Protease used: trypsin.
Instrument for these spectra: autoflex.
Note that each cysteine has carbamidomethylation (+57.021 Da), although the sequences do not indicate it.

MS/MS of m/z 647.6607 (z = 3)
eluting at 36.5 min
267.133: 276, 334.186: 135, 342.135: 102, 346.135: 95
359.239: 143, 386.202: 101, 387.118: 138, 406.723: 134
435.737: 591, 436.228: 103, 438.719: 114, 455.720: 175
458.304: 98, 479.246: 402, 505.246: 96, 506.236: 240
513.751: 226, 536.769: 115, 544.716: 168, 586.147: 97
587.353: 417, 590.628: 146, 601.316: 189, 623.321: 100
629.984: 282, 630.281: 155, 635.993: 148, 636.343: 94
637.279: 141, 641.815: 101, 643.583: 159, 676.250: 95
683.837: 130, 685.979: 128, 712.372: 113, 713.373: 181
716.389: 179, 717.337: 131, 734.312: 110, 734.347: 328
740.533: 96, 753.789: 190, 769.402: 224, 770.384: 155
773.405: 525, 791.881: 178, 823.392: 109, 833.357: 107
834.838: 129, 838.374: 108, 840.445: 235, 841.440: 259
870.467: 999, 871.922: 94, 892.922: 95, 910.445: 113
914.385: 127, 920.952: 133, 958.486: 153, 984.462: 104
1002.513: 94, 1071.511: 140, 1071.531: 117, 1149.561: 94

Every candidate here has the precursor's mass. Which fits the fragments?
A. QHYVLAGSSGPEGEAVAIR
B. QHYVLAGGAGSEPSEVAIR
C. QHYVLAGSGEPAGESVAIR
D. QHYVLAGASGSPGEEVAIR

The answer is D. The b and y ion matches total 5 for A, 6 for B, 5 for C and 13 for D.

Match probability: 99%
Marked peaks: 870.467 (y8+), 435.737 (y8++), 773.405 (y7+), 587.353 (y5+), 479.246 (y9++), 840.445 (b8+), 769.402 (b7+), 716.389 (y6+), 791.881 (b16++), 455.720 (b9-NH3++), 359.239 (y3+), 1071.531 (b11+), 712.372 (b6+), 910.445 (b9-NH3+), 641.815 (y14-H2O++), 623.321 (b5-H2O+), 458.304 (y4+)